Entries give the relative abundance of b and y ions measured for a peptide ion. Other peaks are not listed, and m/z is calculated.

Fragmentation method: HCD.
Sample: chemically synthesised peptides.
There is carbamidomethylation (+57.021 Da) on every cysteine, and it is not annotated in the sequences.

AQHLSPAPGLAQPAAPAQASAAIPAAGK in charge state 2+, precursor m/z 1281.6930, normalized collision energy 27
204.1343 / 2.00 [y2]
275.1714 / 3.00 [y3]
337.1619 / 11.00 [b3]
443.2613 / 100.00 [y5]
450.2459 / 17.00 [b4]
537.2780 / 31.01 [b5]
556.3453 / 9.00 [y6]
627.3824 / 7.00 [y7]
634.3307 / 2.00 [b6]
698.4196 / 3.00 [y8]
705.3679 / 26.00 [b7]
785.4516 / 5.00 [y9]
802.4206 / 1.00 [b8]
853.9523 / 1.00 [b18^2]
856.4887 / 4.00 [y10]
859.4421 / 2.00 [b9]
889.4708 / 2.00 [b19^2]
929.5127 / 2.00 [y21^2]
932.9869 / 1.00 [b20^2]
968.5054 / 3.00 [b21^2]
972.5261 / 9.00 [b10]
984.5472 / 2.00 [y11]
1004.0240 / 15.00 [b22^2]
1013.5576 / 6.00 [y23^2]
1043.5632 / 9.00 [b11]
1057.0736 / 4.00 [y24^2]
1060.5660 / 11.00 [b23^2]
1113.6157 / 1.00 [y25^2]
1144.6110 / 1.00 [b25^2]
1152.6372 / 22.00 [y13]
1171.6218 / 29.00 [b12]
1180.1295 / 1.00 [b26^2]
1182.1451 / 12.00 [y26^2]
1223.6743 / 6.00 [y14]
1339.7117 / 5.00 [b14]
1391.7642 / 22.00 [y16]
1410.7488 / 22.00 [b15]
1519.8228 / 3.00 [y17]
1578.8387 / 2.00 [b17]
1590.8599 / 5.00 [y18]
1706.8973 / 1.00 [b18]
1777.9344 / 2.00 [b19]
1858.0181 / 9.00 [y21]
1936.0035 / 1.00 [b21]

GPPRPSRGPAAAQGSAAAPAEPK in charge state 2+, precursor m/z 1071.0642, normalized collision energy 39
147.1128 / 20.00 [y1]
155.0815 / 11.00 [b2]
244.1656 / 100.00 [y2]
252.1343 / 3.00 [b3]
373.2082 / 5.00 [y3]
408.2354 / 26.00 [b4]
444.2453 / 4.00 [y4]
541.2980 / 50.98 [y5]
558.3071 / 2.00 [b12^2]
592.3202 / 4.00 [b6]
612.3351 / 13.00 [y6]
620.3200 / 2.00 [y14^2]
622.3364 / 5.00 [b13^2]
650.8471 / 2.00 [b14^2]
683.3723 / 3.00 [y7]
694.3631 / 4.00 [b15^2]
729.8817 / 18.01 [b16^2]
748.4213 / 8.00 [b7]
754.4094 / 3.00 [y8]
765.4002 / 28.00 [b17^2]
800.9188 / 27.00 [b18^2]
805.4427 / 2.00 [b8]
841.4414 / 4.00 [y9]
849.4451 / 9.00 [b19^2]
867.4501 / 2.00 [y19^2]
884.9637 / 20.00 [b20^2]
898.4629 / 4.00 [y10]
949.4850 / 72.02 [b21^2]
994.0270 / 5.00 [y21^2]
998.0114 / 9.00 [b22^2]
1042.5535 / 4.00 [y22^2]
1097.5586 / 2.00 [y12]
1393.7070 / 3.00 [y16]
1600.8303 / 4.00 [b18]
1733.8929 / 5.00 [y19]

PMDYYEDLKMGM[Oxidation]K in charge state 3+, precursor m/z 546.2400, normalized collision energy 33
147.1128 / 50.00 [y1]
229.1005 / 34.03 [b2]
294.1482 / 7.45 [y2]
305.6562 / 27.66 [y5^2]
344.1275 / 100.00 [b3]
351.1697 / 39.36 [y3]
362.1982 / 65.97 [y6^2]
419.7117 / 5.32 [y7^2]
482.2101 / 98.93 [y4]
484.2330 / 7.45 [y8^2]
507.1908 / 52.15 [b4]
565.7646 / 53.17 [y9^2]
610.3051 / 52.15 [y5]
647.2963 / 40.43 [y10^2]
670.2542 / 23.40 [b5]
704.8098 / 53.17 [y11^2]
723.3892 / 30.86 [y6]
770.3300 / 39.36 [y12^2]
799.2967 / 7.45 [b6]
838.4161 / 39.36 [y7]
914.3237 / 40.43 [b7]
967.4587 / 54.25 [y8]
1130.5221 / 35.11 [y9]
1293.5853 / 4.25 [y10]

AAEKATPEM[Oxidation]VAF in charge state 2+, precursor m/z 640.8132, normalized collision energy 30
143.0815 / 13.00 [b2]
166.0863 / 26.00 [y1]
237.1234 / 32.01 [y2]
272.1241 / 6.00 [b3]
336.1918 / 3.00 [y3]
399.7032 / 13.00 [b8^2]
471.2562 / 10.00 [b5]
473.2209 / 100.00 [b9^2]
522.7551 / 9.00 [b10^2]
558.2737 / 3.00 [b11^2]
572.3038 / 60.01 [b6]
669.3566 / 3.00 [b7]
709.3225 / 14.00 [y6]
798.3992 / 26.00 [b8]
810.3702 / 3.00 [y7]
945.4346 / 54.00 [b9]
1044.5031 / 13.00 [b10]
1115.5402 / 4.00 [b11]

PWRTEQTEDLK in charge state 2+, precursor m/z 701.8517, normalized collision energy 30
147.1128 / 34.01 [y1]
260.1969 / 64.01 [y2]
375.2238 / 12.00 [y3]
399.6983 / 1.00 [b6^2]
440.2405 / 4.00 [b3]
450.2221 / 3.00 [b7^2]
504.2664 / 2.00 [y4]
514.7434 / 4.00 [b8^2]
572.2569 / 49.00 [b9^2]
605.3141 / 4.00 [y5]
628.7990 / 6.00 [b10^2]
653.3253 / 2.00 [y10^2]
670.3307 / 8.00 [b5]
733.3727 / 2.00 [y6]
798.3893 / 7.00 [b6]
899.4370 / 4.00 [b7]
963.4630 / 2.00 [y8]
1028.4796 / 14.00 [b8]
1143.5065 / 100.00 [b9]
1256.5906 / 24.00 [b10]

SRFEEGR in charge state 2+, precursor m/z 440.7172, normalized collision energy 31
175.1190 / 26.00 [y1]
232.1404 / 79.00 [y2]
244.1404 / 18.99 [b2]
319.1506 / 4.00 [y5^2]
361.1830 / 35.01 [y3]
391.2088 / 4.00 [b3]
397.2012 / 5.00 [y6^2]
490.2256 / 31.01 [y4]
520.2514 / 36.01 [b4]
637.2940 / 100.00 [y5]
649.2940 / 58.01 [b5]
706.3155 / 22.00 [b6]

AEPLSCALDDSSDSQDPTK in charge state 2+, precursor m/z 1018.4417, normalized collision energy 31
147.1128 / 16.00 [y1]
201.0870 / 16.00 [b2]
248.1605 / 9.00 [y2]
298.1397 / 25.00 [b3]
345.2133 / 85.01 [y3]
411.2238 / 8.00 [b4]
460.2402 / 24.00 [y4]
498.2558 / 9.00 [b5]
588.2988 / 6.00 [y5]
654.2835 / 3.00 [y12^2]
658.2865 / 7.00 [b6]
675.3308 / 35.01 [y6]
729.3236 / 6.00 [b7]
790.3577 / 11.00 [y7]
813.3334 / 6.00 [y15^2]
842.4077 / 5.00 [b8]
877.3898 / 18.01 [y8]
918.4018 / 100.00 [y17^2]
964.4218 / 37.01 [y9]
1079.4487 / 48.00 [y10]
1194.4757 / 85.01 [y11]
1307.5597 / 60.99 [y12]
1361.5526 / 3.00 [b13]
1378.5968 / 46.00 [y13]
1538.6276 / 27.00 [y14]
1625.6595 / 54.00 [y15]
1738.7437 / 6.00 [y16]
1835.7964 / 3.00 [y17]

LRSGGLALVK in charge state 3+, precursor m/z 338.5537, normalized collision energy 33
147.1128 / 41.99 [y1]
180.1363 / 1.00 [y3^2]
246.1812 / 38.99 [y2]
270.1924 / 5.00 [b2]
357.2245 / 2.00 [b3]
359.2653 / 16.00 [y3]
414.2459 / 7.00 [b4]
430.3024 / 27.00 [y4]
471.2674 / 100.00 [b5]
584.3515 / 21.00 [b6]
655.3886 / 7.00 [b7]

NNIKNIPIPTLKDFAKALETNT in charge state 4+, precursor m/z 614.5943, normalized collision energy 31
120.0655 / 37.01 [y1]
229.0931 / 25.00 [b2]
234.1084 / 6.00 [y2]
342.1772 / 23.00 [b3]
349.2032 / 7.00 [b6^2]
397.7296 / 73.00 [b7^2]
454.2716 / 8.00 [b8^2]
470.2722 / 7.00 [b4]
584.3151 / 35.01 [b5]
697.3992 / 100.00 [b6]
774.9171 / 66.02 [y14^2]
779.4373 / 15.00 [b21^3]
794.4519 / 7.00 [b7]
879.9855 / 7.00 [y16^2]
907.5359 / 33.01 [b8]

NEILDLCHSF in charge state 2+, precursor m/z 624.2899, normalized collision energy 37
166.0863 / 13.00 [y1]
244.0928 / 100.00 [b2]
253.1183 / 6.00 [y2]
357.1768 / 33.01 [b3]
390.1772 / 50.00 [y3]
550.2078 / 18.99 [y4]
663.2919 / 14.00 [y5]
778.3188 / 21.00 [y6]
891.4029 / 23.00 [y7]
1004.4870 / 7.00 [y8]

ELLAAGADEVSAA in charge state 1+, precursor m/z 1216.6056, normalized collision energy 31
243.1339 / 74.17 [b2]
248.1241 / 10.11 [y3]
347.1925 / 11.24 [y4]
356.2180 / 93.26 [b3]
427.2551 / 100.00 [b4]
498.2922 / 74.17 [b5]
555.3137 / 79.79 [b6]
626.3508 / 59.57 [b7]
741.3777 / 64.06 [b8]
790.3577 / 15.73 [y9]
870.4203 / 100.00 [b9]
969.4888 / 26.98 [b10]

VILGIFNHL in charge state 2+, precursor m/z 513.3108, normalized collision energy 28
132.1019 / 5.00 [y1]
213.1598 / 52.00 [b2]
269.1608 / 14.00 [y2]
322.1818 / 2.00 [y5^2]
326.2438 / 3.00 [b3]
383.2037 / 7.00 [y3]
383.2653 / 5.00 [b4]
407.2345 / 6.00 [y7^2]
530.2722 / 18.01 [y4]
643.3562 / 9.00 [y5]
700.3777 / 52.00 [y6]
813.4617 / 100.00 [y7]
926.5458 / 5.00 [y8]